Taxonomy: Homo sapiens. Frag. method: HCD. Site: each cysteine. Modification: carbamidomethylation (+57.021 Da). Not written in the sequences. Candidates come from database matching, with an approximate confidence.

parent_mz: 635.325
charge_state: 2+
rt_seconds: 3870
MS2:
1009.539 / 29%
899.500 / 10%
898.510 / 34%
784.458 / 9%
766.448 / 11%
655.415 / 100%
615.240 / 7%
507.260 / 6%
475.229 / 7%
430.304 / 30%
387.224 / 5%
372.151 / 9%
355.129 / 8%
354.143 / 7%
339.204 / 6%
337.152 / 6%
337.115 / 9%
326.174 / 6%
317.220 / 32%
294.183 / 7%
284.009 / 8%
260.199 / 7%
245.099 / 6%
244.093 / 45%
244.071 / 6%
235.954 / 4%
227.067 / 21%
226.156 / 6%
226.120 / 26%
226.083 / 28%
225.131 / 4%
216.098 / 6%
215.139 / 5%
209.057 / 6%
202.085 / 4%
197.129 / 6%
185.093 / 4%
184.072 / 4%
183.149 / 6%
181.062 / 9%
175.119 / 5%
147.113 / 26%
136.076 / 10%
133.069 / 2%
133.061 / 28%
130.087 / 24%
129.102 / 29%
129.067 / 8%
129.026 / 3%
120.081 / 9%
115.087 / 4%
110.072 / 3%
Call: DQQNEPQLGLK [confident, 99%]
PTMs: none | Molecular formula: C53H88N16O20 | Calculated monoisotopic mass: 1268.6361 Da | Protein: SUMO-activating enzyme subunit 2 (UBA2, Q9UBT2) | Organism: Homo sapiens
Peaks accounted for: 129.102 = y1-H2O; 130.087 = y1-NH3; 147.113 = y1; 216.098 = a2; 226.083 = b2-H2O; 226.120 = internal-PQ; 227.067 = b2-NH3; 244.093 = b2; 260.199 = y2; 317.220 = y3; 339.204 = internal-PQL; 354.143 = b3-H2O; 355.129 = b3-NH3; 372.151 = b3; 430.304 = y4; 615.240 = b5; 655.415 = y6; 766.448 = y7-H2O; 784.458 = y7; 898.510 = y8; 1009.539 = y9-NH3